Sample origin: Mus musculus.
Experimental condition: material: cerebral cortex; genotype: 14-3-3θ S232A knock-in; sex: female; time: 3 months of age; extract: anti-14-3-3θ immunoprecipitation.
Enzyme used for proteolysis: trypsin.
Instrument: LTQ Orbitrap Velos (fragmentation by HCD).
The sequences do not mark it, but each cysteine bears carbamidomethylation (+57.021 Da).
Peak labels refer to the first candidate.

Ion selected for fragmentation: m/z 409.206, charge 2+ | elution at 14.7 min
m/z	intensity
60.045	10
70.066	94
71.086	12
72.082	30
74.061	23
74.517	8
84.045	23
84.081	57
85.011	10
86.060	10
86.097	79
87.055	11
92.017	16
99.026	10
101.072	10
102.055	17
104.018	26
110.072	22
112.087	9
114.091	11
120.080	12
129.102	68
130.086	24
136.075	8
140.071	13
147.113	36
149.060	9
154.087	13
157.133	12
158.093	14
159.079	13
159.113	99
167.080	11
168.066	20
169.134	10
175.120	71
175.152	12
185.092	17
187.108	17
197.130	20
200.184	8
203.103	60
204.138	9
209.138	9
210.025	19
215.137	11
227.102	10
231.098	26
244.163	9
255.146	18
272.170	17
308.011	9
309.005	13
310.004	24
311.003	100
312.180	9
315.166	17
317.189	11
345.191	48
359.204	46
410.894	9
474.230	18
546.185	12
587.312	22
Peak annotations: immonium S = 60.05, immonium P = 70.07, a1 = 74.06, immonium E-H2O = 84.05, immonium L/I = 86.10, immonium E = 102.06, immonium R-NH3 = 112.09, y1-NH3 = 158.09, y1 = 175.12, a2 = 203.10, b2 = 231.10, y2-NH3 = 255.15, y2 = 272.17, y3 = 359.20, y4 = 474.23, y5 = 587.31
Rank 1: TELDSPR, 99%
Chemical formula: C33H56N10O14
Share of listed intensity explained: 36%
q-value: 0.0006
Neutral mass: 816.397 Da
Order taken from the database: T1-E2